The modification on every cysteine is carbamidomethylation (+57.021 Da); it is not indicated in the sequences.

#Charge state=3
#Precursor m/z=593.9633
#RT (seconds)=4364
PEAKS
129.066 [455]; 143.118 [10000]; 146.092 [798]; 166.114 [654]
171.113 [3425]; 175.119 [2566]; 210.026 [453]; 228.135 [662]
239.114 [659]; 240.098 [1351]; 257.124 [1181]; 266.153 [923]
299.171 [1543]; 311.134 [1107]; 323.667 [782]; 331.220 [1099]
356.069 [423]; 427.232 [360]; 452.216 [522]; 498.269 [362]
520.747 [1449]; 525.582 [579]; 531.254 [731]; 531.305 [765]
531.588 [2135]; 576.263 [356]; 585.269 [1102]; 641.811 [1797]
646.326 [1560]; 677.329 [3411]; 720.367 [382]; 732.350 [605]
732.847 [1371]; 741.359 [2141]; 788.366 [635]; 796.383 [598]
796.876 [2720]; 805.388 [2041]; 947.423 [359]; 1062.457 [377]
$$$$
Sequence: AVQQALEHAADDAERR [0.99]
Mods: none
Molecular formula: C72H118N26O27
Precursor error: +1.2 ppm
Explained intensity: 81%
Bond coverage: 11 of 15
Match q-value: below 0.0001
Precursor neutral mass: 1778.868 Da
Assigned peaks:
143.118 → a2
166.114 → y2(2+)
171.113 → b2
175.119 → y1
228.135 → int VQ
257.124 → int QQ
266.153 → y4(2+)
299.171 → b3
323.667 → y5(2+)
331.220 → y2
427.232 → b4
452.216 → y8(2+)
498.269 → b5
520.747 → y9(2+)
531.305 → y4
576.263 → y10-18(2+)
585.269 → y10(2+)
641.811 → y11(2+)
646.326 → y5
677.329 → y12(2+)
732.350 → y13-18(2+)
732.847 → y13-17(2+)
741.359 → y13(2+)
796.383 → y14-18(2+)
796.876 → y14-17(2+)
805.388 → y14(2+)

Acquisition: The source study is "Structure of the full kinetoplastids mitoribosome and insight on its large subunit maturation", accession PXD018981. Species in the dataset: Leishmania tarentolae and Trypanosoma cruzi cruzi. The sample was digested using trypsin. MS/MS on Q Exactive, fragmentation by HCD.